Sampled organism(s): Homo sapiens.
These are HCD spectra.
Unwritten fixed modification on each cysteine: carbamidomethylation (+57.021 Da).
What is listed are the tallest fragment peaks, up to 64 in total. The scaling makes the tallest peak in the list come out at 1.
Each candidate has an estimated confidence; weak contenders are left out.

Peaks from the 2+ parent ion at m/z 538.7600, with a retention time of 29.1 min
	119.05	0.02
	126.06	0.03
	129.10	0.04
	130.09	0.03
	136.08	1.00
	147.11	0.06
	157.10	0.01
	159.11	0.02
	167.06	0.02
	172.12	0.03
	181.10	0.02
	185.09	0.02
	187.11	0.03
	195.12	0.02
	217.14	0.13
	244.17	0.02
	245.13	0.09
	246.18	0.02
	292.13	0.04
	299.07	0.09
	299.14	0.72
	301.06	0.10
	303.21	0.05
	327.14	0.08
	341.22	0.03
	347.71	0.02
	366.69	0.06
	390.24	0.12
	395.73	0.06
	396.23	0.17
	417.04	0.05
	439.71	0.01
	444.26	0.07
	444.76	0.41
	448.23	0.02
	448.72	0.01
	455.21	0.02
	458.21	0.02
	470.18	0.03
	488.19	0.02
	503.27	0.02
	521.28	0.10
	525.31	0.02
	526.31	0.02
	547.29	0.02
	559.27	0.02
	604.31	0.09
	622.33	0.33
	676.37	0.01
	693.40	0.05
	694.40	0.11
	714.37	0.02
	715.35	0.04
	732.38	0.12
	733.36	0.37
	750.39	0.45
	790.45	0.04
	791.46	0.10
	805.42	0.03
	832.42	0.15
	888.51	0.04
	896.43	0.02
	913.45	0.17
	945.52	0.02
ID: YYQTMSGVK
Est. probability: 99%
Chemical formula: C48H73N11O15S
Calculated monoisotopic mass: 1075.5008 Da
Error: +4.3 ppm
Bonds covered: 8 of 8
From protein: Prolyl 3-hydroxylase 1 (P3H1, Q32P28)
Location: 185-193
Species: Homo sapiens
Measured neutral mass: 1075.505 Da
Peak annotations: y1 at 147.11; y2 at 246.18; y3 at 303.21; y4 at 390.24; y5 at 521.28; y6 at 622.33; y7 at 750.39; y8 at 913.45; b2 at 327.14; y1-H2O at 129.10; y1-NH3 at 130.09; y4-NH3++ at 187.11; y5-H2O at 503.27; y6-H2O at 604.31; y7-H2O at 732.38; y7-NH3 at 733.36; y7-H2O++ at 366.69; y8-NH3 at 896.43; y8-H2O++ at 448.23; y8-NH3++ at 448.72; a2 at 299.14; internal GV at 157.10; internal YQ at 292.13; imm(Y) at 136.08